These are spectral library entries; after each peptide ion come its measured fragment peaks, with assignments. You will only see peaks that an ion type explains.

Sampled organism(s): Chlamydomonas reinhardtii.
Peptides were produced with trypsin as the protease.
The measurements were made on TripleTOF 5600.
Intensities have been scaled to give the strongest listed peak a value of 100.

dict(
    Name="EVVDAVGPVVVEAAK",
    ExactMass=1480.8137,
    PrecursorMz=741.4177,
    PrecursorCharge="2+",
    ions={201.121: (41, "a2"), 211.110: (8, "b2-H2O"), 218.148: (8, "y2"), 229.117: (25, "b2"), 286.138: (50, "int. VDA"), 289.183: (17, "y3"), 310.172: (17, "b3-H2O"), 418.229: (17, "y4"), 425.200: (33, "b4-H2O"), 443.220: (25, "b4"), 496.240: (33, "b5-H2O"), 514.250: (25, "b5"), 517.299: (17, "y5"), 613.320: (17, "b6"), 616.366: (17, "y6"), 812.489: (33, "y8"), 869.510: (100, "y9"), 968.577: (33, "y10"), 1154.640: (25, "y12")}
)
Estimated probability: 99%

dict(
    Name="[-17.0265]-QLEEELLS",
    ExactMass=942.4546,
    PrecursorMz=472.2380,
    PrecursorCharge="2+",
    ions={197.132: (33, "a2"), 219.130: (33, "y2"), 225.119: (50, "b2"), 354.170: (50, "b3"), 370.126: (67, "int. EEE-H2O"), 388.136: (33, "int. EEE"), 455.213: (17, "a4"), 465.204: (17, "b4-H2O"), 483.206: (83, "b4"), 590.307: (17, "y5"), 612.259: (100, "b5")}
)
Estimated probability: 98%

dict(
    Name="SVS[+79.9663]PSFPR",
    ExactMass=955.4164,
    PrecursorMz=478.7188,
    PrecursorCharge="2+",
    ions={187.105: (33, "b2"), 256.129: (25, "b3-H3PO4"), 272.172: (25, "y2"), 336.680: (75, "y6-H3PO4++"), 354.108: (33, "b3"), 419.238: (17, "y3"), 429.730: (50, "precursor-H3PO4++"), 435.197: (8, "y7++"), 488.254: (17, "y4-H2O"), 506.274: (17, "y4"), 603.320: (100, "y5"), 672.355: (59, "y6-H3PO4"), 752.321: (25, "y6-H2O"), 770.326: (25, "y6")}
)
Estimated probability: 99%

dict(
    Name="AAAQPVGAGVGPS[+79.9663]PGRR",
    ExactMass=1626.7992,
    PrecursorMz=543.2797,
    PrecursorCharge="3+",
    ions={143.079: (50, "b2"), 175.121: (8, "y1"), 214.120: (8, "b3"), 228.136: (8, "int. VGA"), 243.151: (8, "y4++"), 271.142: (17, "int. AAQ"), 326.190: (8, "y6-H3PO4++"), 342.178: (33, "b4"), 354.696: (8, "y7-H3PO4++"), 439.236: (8, "b5"), 467.288: (8, "y4-H2O"), 485.292: (8, "y4"), 496.770: (8, "y11-H3PO4++"), 545.763: (17, "y11++"), 546.303: (17, "y12-H3PO4++"), 594.833: (100, "y13-H3PO4++"), 595.323: (33, "b7"), 643.822: (100, "y13++"), 651.365: (25, "y6-H3PO4")}
)
Estimated probability: 99%